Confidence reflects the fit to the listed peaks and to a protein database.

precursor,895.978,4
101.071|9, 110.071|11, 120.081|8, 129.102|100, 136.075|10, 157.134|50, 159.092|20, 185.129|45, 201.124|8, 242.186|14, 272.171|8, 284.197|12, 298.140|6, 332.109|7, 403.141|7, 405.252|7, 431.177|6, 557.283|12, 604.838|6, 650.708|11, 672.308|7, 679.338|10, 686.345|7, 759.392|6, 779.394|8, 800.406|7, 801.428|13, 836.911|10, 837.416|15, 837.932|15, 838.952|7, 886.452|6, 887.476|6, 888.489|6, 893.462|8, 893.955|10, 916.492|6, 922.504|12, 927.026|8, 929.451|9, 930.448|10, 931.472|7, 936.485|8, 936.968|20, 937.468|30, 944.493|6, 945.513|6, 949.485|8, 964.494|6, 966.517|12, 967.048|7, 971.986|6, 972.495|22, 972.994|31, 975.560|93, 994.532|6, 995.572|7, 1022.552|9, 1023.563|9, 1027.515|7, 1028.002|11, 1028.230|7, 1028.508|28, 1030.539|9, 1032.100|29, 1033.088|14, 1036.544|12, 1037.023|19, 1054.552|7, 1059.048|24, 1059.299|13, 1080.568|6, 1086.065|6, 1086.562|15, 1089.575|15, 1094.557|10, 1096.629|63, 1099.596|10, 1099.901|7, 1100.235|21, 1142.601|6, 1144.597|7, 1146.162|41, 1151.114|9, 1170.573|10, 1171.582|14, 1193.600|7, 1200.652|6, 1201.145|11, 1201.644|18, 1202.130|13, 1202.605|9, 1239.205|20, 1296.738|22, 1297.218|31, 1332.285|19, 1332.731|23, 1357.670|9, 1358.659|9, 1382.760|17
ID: AIVSEDAMTADWVELPPALLRETSNRILNEVK
Assignment confidence: strong
Alternatives: none found
Modified residues: none
Calculated monoisotopic mass: 3579.8607 Da
Matched intensity: 39%
Source protein: GMP synthase (glutamine-hydrolyzing) (Amuc_0738, B2UQ39)
Taxon: Akkermansia muciniphila
Measured neutral mass: 3579.883 Da
Explained peaks:
y16^2: 927.03
y17^2: 975.56
y17^3: 650.71
y18^2: 1032.10
y19^2: 1096.63
y20^2: 1146.16
y21^2: 1239.21
y23^3: 888.49
y24^2: 1382.76
y29^3: 1099.90
b2: 185.13
b3: 284.20
b7: 686.35
y1-H2O: 129.10
y17-NH3^2: 967.05
a2: 157.13
SED internal: 332.11
VSED internal: 431.18
immonium W: 159.09
y29^3 13C: 1100.24

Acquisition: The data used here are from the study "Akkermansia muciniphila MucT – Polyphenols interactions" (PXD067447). The sample material stems from Akkermansia muciniphila ATCC BAA-835. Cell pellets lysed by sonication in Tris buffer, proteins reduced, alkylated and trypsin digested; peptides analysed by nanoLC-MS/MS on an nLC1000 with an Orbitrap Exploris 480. Sample conditions: strain: MucT (ATCC BAA-835); material: cells; medium: basal medium; treatment: vehicle control; time: 21 h. Proteolytic enzyme: trypsin. Mass spectrometer Orbitrap Exploris 480, fragmentation HCD.